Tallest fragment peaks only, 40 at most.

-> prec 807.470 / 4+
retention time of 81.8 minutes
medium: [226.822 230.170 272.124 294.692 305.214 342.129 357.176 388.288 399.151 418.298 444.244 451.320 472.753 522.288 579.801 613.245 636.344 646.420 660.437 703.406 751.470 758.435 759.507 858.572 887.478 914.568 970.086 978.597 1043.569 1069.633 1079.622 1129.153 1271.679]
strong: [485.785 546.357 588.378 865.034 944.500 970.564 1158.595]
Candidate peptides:
* (tmtpro)-LQPDEGVDIQVLNK(tmtpro)VPGLDHK(tmtpro) - 99%
Intensity explained: 88%
Order not fixed by the main ion series: P3-D4, L12-N13, P16-L18
Peaks accounted for:
451.320 y(1)
588.378 y(2)
294.692 y(2)++
703.406 y(3)
970.564 y(6)
485.785 y(6)++
1069.633 y(7)
751.470 y(8)++
865.034 y(10)++
914.568 y(11)++
978.597 y(12)++
418.298 b(1)
546.357 b(2)
758.435 b(4)
887.478 b(5)
944.500 b(6)
1043.569 b(7)
1158.595 b(8)
1271.679 b(9)
1079.622 b(14)++
1129.153 b(15)++
970.086 y(12)-NH3++
272.124 int GVD
342.129 int PDE
357.176 int DIQ
399.151 int PDEG
613.245 int PDEGVD
646.420 int NK(tmtpro)V
660.437 int LNK(tmtpro)
759.507 int VLNK(tmtpro)
305.214 tag ion

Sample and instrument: The proteins were cleaved with trypsin. Note that the instrument was Orbitrap Fusion Lumos.